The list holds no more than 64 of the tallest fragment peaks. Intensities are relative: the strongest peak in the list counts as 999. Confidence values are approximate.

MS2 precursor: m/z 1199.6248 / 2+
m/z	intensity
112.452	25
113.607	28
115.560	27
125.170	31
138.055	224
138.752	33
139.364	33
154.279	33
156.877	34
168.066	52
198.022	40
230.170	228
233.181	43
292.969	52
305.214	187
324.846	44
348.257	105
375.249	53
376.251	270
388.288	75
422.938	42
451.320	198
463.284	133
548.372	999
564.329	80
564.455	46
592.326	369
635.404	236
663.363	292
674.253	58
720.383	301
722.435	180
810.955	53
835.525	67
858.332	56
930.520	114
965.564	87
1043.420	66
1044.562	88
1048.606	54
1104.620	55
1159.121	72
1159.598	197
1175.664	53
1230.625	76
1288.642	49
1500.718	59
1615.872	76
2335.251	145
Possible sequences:
- [+304.2071]-ASEAGPLNDAGM[+15.9949]ELSSPK[+304.2071] [very high]
Mods: a TMTpro tag on the N-terminus, oxidation on M12 and a TMTpro tag on K18; Formula: C89[13C]14H170N22[15N]4O36S; Monoisotopic mass: 2397.2343 Da; Mass error: +0.3 ppm; Share of listed intensity explained: 68%; Bonds covered: 14 of 17; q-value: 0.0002; Taxon: Mus musculus; Neutral mass: 2397.235 Da
Matched peaks: {"y2": 548.372, "b3": 592.326, "b5": 720.383, "b4": 663.363, "b1": 376.251, "y3": 635.404, "y1": 451.320, "b9": 1159.598, "whole tag": 305.214, "y4": 722.435, "b2": 463.284, "b7": 930.520, "a1": 348.257, "b8": 1044.562, "a3": 564.329, "b10": 1230.625, "y5": 835.525, "y8-64": 1104.620, "y9-64": 1175.664}

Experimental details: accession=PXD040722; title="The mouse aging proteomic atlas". Organism: Mus musculus. For digestion, trypsin was used. Instrument = Orbitrap Fusion Lumos.